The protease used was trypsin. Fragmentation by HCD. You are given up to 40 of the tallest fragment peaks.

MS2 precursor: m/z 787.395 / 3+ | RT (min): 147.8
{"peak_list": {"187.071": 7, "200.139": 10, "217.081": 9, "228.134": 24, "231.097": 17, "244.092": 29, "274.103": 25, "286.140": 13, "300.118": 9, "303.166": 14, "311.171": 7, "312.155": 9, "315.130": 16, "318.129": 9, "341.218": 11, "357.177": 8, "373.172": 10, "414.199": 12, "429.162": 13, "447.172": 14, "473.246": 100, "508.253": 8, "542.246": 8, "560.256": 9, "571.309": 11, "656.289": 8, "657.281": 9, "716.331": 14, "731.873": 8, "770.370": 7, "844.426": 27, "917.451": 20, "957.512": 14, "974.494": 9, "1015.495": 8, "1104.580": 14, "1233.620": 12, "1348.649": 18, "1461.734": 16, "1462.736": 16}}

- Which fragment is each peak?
  y4 473.246; y6 +QD 716.331; y7 +K 844.426; y8 +I 957.512; y9 +F 1104.580; y10 +E 1233.620; y11 +D 1348.649; y12 +L 1461.734; y16++ 917.451; b3 +VAD 286.140; b4 +Q 414.199; internal AD 187.071; internal DQ 244.092; internal SDA 274.103; internal ADQ 315.130; internal DQI 357.177; internal SDAV 373.172; y12 iso1 1462.736

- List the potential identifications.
  VADQISDAVLDEFIKQDPNSR
How sure: very high, 99%
Also possible: -

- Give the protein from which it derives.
  S-adenosylmethionine synthase (metK, Q8KEG7), residues 21 to 41.

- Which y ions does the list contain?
  y4, y6, y7, y8, y9, y10, y11, y12 and y16.

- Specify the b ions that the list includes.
  b3 and b4.

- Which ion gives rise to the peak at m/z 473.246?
  It is y4 at m/z 473.246: the last 4 residues (PNSR), charge 1+.